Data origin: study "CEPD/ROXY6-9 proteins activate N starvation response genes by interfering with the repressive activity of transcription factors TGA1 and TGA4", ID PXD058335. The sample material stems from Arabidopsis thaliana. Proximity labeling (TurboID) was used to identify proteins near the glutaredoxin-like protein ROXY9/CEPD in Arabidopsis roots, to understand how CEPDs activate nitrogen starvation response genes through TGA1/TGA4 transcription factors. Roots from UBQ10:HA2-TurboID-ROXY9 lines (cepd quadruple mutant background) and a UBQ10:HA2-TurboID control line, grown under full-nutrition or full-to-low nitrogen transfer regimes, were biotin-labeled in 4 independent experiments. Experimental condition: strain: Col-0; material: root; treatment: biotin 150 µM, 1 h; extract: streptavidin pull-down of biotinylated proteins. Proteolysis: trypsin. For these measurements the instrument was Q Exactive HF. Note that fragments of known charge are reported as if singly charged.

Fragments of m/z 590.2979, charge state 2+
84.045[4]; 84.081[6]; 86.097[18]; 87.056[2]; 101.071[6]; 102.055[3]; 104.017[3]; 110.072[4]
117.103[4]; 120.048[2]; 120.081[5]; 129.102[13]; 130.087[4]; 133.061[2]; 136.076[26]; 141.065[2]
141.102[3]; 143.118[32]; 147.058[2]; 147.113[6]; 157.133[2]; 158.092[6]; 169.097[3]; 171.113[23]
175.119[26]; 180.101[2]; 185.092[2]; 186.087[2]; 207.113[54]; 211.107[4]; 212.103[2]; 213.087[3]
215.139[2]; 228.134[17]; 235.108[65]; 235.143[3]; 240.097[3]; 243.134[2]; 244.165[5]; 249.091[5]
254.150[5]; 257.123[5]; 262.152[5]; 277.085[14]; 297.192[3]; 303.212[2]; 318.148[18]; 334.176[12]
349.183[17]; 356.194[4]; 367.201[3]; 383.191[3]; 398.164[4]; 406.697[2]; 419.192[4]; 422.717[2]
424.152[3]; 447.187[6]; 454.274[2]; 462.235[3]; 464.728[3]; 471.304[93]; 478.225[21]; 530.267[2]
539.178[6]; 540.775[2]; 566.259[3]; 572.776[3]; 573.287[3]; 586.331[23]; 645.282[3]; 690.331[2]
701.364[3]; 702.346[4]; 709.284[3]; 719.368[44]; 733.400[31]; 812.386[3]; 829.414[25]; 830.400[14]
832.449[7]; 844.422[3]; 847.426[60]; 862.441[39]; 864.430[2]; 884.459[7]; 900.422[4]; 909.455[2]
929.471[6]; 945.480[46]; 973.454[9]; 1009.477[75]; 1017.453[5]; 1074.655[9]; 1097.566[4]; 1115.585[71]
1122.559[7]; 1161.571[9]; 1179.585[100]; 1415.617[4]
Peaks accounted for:
ion	m/z
precursor	1179.59
y4	471.30
y8	1009.48
y8-CH4SO	945.48
y7	862.44
a2	143.12
y6	733.40
y1	175.12
b2	171.11
y5	586.33
b3	318.15
immonium L/I	86.10
y9	1122.56
y1-NH3	158.09
immonium K-NH3	84.08
int(M(ox)EFD)	539.18
b4	447.19
b3-CH4SO	254.15
immonium F	120.08
immonium E-H2O	84.05
b4-CH4SO	383.19
y7-H2O	844.42
b6	709.28
int(M(ox)EF)	424.15
int(PAK)	297.19
immonium E	102.06
y6 2+	367.20
y4-NH3	454.27
y2	303.21
y7-H2O 2+	422.72
Proposed peptide: GLM(ox)EFDPAKR (90%)
Mods: oxidation on M3
Monoisotopic mass: 1178.5754 Da
Matched intensity: 47%
Bond coverage: 8 of 9
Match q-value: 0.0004
Measured neutral mass: 1178.581 Da
Order not shown by the fragments: P7-A8